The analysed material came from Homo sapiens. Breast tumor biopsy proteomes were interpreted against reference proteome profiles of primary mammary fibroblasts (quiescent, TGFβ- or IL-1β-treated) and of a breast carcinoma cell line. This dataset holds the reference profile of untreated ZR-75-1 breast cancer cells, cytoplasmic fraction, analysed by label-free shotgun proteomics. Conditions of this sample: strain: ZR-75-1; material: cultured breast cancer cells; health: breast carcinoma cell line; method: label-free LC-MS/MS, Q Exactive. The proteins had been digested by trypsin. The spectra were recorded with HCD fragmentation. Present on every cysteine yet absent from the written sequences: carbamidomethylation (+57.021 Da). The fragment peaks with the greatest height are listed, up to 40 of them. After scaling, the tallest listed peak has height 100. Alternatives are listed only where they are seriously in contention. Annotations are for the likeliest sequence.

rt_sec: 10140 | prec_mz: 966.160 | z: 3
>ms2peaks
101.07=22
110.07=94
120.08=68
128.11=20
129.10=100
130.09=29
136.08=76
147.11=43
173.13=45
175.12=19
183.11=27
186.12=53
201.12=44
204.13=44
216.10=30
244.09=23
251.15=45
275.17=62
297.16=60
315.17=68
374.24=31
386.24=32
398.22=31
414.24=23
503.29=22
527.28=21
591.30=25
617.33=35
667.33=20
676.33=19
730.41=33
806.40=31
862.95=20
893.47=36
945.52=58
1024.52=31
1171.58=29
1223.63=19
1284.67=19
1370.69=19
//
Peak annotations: 147.11 -> y1 +K, 204.13 -> y2 +G, 275.17 -> y3 +A, 374.24 -> y4 +V, 617.33 -> y6 +NE, 730.41 -> y7 +L, 893.47 -> y8 +Y, 1024.52 -> y9 +M, 1171.58 -> y10 +F, 1284.67 -> y11 +L, 201.12 -> b2 +VT, 315.17 -> b3 +N, 414.24 -> b4 +V, 527.28 -> b10 2+, 591.30 -> b11 2+ +Q, 806.40 -> b15 2+, 862.95 -> b16 2+ +L, 129.10 -> y1-H2O, 130.09 -> y1-NH3, 186.12 -> y2-H2O, 183.11 -> b2-H2O, 297.16 -> b3-H2O, 676.33 -> b13-H2O 2+, 173.13 -> a2, 386.24 -> a4, 216.10 -> int(TN), 244.09 -> int(NE), 101.07 -> Imm-Q, 110.07 -> Imm-H, 120.08 -> Imm-F, 136.08 -> Imm-Y
ID: VTNVKDGTTHQTSLELFMYLNEVAGK with an M+1 precursor [90%]
Mods: none; Calculated monoisotopic mass: 2894.4484 Da; Intensity explained: 83%; Cleavages seen: 15 of 25; Protein: Argininosuccinate synthase (ASS1, P00966); Location: 235-260; Species: Homo sapiens